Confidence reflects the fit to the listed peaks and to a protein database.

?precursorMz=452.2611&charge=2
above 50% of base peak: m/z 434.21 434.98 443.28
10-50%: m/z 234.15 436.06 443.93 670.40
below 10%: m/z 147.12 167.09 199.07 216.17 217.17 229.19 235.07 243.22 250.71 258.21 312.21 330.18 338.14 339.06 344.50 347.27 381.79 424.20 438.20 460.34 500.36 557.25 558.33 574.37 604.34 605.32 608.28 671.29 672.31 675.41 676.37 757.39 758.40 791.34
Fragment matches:
mz,ion
147.12,y1+
216.17,y2-H2O+
229.19,b2+
234.15,y2+
312.21,b3-H2O+
338.14,y6++
347.27,y3+
381.79,y7++
443.28,precursor-H2O++
460.34,y4+
557.25,b5+
558.33,b5+ isotope
574.37,y5+
670.40,b6+
671.29,b6+ isotope
675.41,y6+
676.37,y6+ isotope
757.39,b7+
758.40,b7+ isotope
Match: [Formyl]-LSTNLISK
Assignment confidence: high
Elemental formula: C39H70N10O14 | Error: +0.4 ppm | Share of listed intensity explained: 47% | Bonds covered: 7 of 7 | From protein: SWI/SNF global transcription activator complex subunit SWP82 (SWP82, P43554) | Protein's organism: Saccharomyces cerevisiae | Residues whose order the peaks leave open: none

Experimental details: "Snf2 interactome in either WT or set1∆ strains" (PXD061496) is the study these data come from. This sample is of Saccharomyces cerevisiae origin. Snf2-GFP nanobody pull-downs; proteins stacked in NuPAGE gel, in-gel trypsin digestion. Recorded for this sample: material: Snf2-GFP affinity purification; extract: GFP nanobody pull-down, in-gel trypsin digest. The digesting enzyme was trypsin. Instrument used: Orbitrap Fusion. Fragment m/z values are accurate only to about 0.5.